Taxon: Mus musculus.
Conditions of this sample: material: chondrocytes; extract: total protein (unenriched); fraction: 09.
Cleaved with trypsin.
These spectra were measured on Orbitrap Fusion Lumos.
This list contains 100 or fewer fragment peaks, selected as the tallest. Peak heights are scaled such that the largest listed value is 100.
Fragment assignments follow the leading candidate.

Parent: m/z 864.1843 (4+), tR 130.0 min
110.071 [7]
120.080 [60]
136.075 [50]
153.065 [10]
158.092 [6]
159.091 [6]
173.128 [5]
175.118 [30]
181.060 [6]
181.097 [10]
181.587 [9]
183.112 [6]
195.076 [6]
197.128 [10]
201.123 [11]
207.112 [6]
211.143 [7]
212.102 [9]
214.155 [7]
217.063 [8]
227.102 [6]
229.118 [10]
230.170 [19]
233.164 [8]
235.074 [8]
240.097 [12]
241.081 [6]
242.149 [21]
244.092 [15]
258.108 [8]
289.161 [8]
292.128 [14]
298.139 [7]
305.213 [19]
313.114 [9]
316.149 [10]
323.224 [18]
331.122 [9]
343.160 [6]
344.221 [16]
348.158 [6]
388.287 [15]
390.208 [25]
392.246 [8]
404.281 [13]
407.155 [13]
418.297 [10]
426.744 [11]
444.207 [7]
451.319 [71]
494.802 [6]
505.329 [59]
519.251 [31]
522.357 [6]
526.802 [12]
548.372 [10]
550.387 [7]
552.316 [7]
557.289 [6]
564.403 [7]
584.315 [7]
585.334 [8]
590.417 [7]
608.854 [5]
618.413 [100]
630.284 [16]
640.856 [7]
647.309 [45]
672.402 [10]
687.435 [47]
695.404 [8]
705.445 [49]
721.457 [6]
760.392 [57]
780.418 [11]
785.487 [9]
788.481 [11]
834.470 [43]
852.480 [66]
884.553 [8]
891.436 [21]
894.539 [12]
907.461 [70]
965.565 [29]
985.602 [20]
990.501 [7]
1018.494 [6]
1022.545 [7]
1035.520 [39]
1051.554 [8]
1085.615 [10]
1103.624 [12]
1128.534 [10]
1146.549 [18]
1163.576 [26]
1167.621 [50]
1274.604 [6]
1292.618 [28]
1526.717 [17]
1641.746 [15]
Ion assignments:
175.118,y1+
289.161,y2+
390.208,y3+
519.251,y4+
647.309,y5+
760.392,y6+
907.461,y7+
1035.520,y8+
1163.576,y9+
1292.618,y10+
1526.717,y12+
1641.746,y13+
392.246,b1+
505.329,b2+
618.413,b3+
705.445,b4+
852.480,b5+
965.565,b6+
1167.621,b8+
158.092,y1-NH3+
630.284,y5-NH3+
1018.494,y8-NH3+
1146.549,y9-NH3+
1274.604,y10-H2O+
687.435,b4-H2O+
788.481,b5-CH4SO+
834.470,b5-H2O+
1103.624,b8-CH4SO+
590.417,a3+
173.128,int(LS-CO)
183.112,int(LS-H2O)
201.123,int(LS)
214.155,int(LQ-CO)
217.063,int(SM[Oxidation]-H2O)
229.118,int(DL)
235.074,int(SM[Oxidation])
240.097,int(EQ-H2O)
242.149,int(LQ)
244.092,int(QD)
258.108,int(EQ)
292.128,int(YQ)
298.139,int(LSD-H2O)
313.114,int(QDS-H2O)
316.149,int(LSD)
331.122,int(QDS)
348.158,int(LSM[Oxidation])
407.155,int(YQD)
444.207,int(SDLQ)
120.080,immonium F
136.075,immonium Y
305.213,whole tag
Top hit: [TMTpro]-SLLSM[Oxidation]LSDLQIYQDSFEQQFLQETNR [confident, 99%]
Mods: a TMTpro tag on the N-terminus and oxidation on M5; Precursor error: -0.4 ppm; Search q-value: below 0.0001; Protein match: Cullin-4B (Cul4b, A2A432); Position in protein: 427-452; Organism: Mus musculus; Neutral mass: 3452.708 Da